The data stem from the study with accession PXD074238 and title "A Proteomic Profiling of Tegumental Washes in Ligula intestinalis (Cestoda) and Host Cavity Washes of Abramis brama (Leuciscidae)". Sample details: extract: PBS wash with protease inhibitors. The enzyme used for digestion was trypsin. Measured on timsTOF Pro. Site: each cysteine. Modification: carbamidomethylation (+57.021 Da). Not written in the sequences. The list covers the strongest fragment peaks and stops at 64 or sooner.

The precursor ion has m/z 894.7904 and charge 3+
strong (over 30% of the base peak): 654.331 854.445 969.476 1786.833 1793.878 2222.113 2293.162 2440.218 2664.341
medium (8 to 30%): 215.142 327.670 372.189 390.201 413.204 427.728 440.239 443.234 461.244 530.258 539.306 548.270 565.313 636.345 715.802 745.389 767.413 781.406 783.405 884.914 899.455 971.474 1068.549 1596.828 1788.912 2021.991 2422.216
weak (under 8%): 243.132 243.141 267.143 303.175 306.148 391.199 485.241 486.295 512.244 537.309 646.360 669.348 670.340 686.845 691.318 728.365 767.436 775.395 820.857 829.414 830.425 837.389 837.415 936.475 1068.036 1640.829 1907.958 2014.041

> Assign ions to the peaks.
303.175 is y3 +AGR, 440.239 is y4 +H, 539.306 is y5 +V, 654.331 is y6 +D, 327.670 is y6^2, 767.413 is y7 +L, 854.445 is y8 +S, 427.728 is y8^2, 969.476 is y9 +D, 485.241 is y9^2, 1068.549 is y10 +V, 829.414 is y15^2, 1907.958 is y17 +LH, 2021.991 is y18 +N, 1068.036 is y19^2 +L, 2222.113 is y20 +S, 2293.162 is y21 +A, 2440.218 is y22 +F, 243.132 is b2 +EL, 390.201 is b3 +F, 461.244 is b4 +A, 548.270 is b5 +S, 775.395 is b7 +LN, 837.415 is y8-NH3, 2422.216 is y22-H2O, 372.189 is b3-H2O, 443.234 is b4-H2O, 530.258 is b5-H2O, 1596.828 is b14-H2O, 215.142 is a2

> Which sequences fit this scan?
  ELFASLNLHPYDLTVDSLDVHAGR (near certain, 99%)

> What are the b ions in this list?
b2, b3, b4, b5 and b7.

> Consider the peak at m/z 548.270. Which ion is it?
m/z 548.270 = b5; the first 5 residues (ELFAS), charge 1+.